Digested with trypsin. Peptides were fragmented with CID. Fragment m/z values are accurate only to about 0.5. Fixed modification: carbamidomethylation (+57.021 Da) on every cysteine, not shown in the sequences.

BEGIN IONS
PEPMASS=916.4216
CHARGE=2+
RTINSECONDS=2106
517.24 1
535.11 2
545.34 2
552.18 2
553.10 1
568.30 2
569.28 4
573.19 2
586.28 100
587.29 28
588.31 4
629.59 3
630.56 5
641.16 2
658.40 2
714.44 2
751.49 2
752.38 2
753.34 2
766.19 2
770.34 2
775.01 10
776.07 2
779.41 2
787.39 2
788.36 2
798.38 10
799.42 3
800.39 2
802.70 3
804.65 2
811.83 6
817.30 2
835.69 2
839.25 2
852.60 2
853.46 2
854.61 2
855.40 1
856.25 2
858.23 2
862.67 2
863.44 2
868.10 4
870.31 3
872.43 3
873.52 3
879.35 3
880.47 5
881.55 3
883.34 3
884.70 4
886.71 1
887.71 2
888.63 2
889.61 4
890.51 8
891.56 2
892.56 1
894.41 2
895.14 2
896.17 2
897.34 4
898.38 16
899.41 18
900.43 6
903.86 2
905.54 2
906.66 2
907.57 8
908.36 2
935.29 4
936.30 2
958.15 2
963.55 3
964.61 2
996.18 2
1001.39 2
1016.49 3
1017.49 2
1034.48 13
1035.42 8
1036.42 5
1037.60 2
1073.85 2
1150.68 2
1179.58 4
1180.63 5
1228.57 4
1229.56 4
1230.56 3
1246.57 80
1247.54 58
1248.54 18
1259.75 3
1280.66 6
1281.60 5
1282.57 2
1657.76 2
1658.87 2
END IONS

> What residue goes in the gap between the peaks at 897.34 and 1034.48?
Peak-to-peak difference 137.14; matches histidine (H), residue mass 137.06.

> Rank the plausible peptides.
PGEGPNPFTHPDPGQER (firm)

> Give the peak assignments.
568.30 is y5-H2O | 569.28 is y5-NH3 | 586.28 is y5 | 587.29 is y5 iso1 | 775.01 is y14++ | 798.38 is y7 | 799.42 is y7 iso1 | 879.35 is b9-H2O | 880.47 is b9-NH3 | 881.55 is b9-NH3 iso1 | 897.34 is b9 | 907.57 is precursor-H2O++ | 1016.49 is b10-H2O | 1034.48 is b10 | 1035.42 is b10 iso1 | 1228.57 is b12-H2O | 1229.56 is b12-NH3 | 1230.56 is b12-NH3 iso1 | 1246.57 is b12 | 1247.54 is b12 iso1 | 1280.66 is y11 | 1281.60 is y11 iso1 | 1657.76 is b16 | 1658.87 is b16 iso1

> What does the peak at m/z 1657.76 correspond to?
That peak, m/z 1657.76, is b16: the first 16 residues (PGEGPNPFTHPDPGQE), charge 1+.

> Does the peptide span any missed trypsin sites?
No missed sites.